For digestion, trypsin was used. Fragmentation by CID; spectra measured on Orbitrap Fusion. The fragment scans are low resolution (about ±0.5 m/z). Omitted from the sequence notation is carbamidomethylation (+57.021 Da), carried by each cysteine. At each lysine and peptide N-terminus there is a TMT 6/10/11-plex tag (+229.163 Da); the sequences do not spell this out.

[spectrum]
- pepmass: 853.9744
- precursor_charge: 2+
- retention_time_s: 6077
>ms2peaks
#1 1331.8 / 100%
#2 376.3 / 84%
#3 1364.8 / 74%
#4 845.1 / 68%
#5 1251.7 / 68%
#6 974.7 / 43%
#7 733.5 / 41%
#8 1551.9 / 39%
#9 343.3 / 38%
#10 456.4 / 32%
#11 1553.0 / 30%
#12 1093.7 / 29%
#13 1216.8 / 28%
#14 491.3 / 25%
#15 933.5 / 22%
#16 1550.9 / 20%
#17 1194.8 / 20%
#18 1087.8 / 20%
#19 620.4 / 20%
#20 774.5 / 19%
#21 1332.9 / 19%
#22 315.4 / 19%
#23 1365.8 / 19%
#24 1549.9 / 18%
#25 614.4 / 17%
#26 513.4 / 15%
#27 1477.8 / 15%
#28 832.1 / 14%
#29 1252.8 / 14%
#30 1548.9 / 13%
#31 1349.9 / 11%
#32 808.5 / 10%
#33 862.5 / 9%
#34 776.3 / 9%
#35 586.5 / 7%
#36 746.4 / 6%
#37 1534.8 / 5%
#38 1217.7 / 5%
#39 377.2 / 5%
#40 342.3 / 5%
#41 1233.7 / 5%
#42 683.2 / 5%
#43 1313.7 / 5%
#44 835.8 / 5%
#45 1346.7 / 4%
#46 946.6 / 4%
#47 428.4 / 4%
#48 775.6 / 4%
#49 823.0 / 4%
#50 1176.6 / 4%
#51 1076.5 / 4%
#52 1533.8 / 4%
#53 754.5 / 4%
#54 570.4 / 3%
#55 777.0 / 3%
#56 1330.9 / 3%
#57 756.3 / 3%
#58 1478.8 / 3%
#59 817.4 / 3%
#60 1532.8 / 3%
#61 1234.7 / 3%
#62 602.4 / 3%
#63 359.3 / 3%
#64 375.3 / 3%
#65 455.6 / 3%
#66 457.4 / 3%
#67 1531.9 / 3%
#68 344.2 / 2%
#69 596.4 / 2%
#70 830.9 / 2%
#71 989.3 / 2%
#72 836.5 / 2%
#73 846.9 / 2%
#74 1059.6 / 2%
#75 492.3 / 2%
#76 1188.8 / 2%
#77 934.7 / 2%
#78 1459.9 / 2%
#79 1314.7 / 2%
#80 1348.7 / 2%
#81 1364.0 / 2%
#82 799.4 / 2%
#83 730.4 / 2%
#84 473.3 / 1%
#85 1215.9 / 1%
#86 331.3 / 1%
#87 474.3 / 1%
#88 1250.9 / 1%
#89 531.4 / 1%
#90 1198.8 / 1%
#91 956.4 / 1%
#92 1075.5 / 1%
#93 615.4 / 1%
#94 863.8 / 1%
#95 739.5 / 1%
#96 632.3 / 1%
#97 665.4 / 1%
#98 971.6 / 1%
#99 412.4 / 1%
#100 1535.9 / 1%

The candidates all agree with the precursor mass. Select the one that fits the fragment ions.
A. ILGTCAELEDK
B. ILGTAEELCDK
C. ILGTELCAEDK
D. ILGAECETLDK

Which one? A, ILGTCAELEDK.

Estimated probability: 0.99
Peak labels: 315.4 = a1; 343.3 = b1; 359.3 = y1-NH3; 376.3 = y1; 377.2 = y1 13C; 428.4 = a2; 456.4 = b2; 457.4 = b2 13C; 491.3 = y2; 492.3 = y2 13C; 513.4 = b3; 586.5 = a4; 596.4 = b4-H2O; 602.4 = y3-H2O; 614.4 = b4; 615.4 = b4 13C; 620.4 = y3; 683.2 = y10++; 733.5 = y4; 774.5 = b5; 775.6 = b5 13C; 845.1 = prec-H2O++; 862.5 = y5; 933.5 = y6; 934.7 = y6 13C; 946.6 = a7; 974.7 = b7; 1076.5 = y7-NH3; 1087.8 = b8; 1093.7 = y7; 1176.6 = y8-H2O; 1194.8 = y8; 1216.8 = b9; 1217.7 = b9 13C; 1233.7 = y9-H2O; 1251.7 = y9; 1252.8 = y9 13C; 1313.7 = b10-H2O; 1314.7 = b10-H2O 13C; 1331.8 = b10; 1332.9 = b10 13C; 1346.7 = y10-H2O; 1364.8 = y10; 1365.8 = y10 13C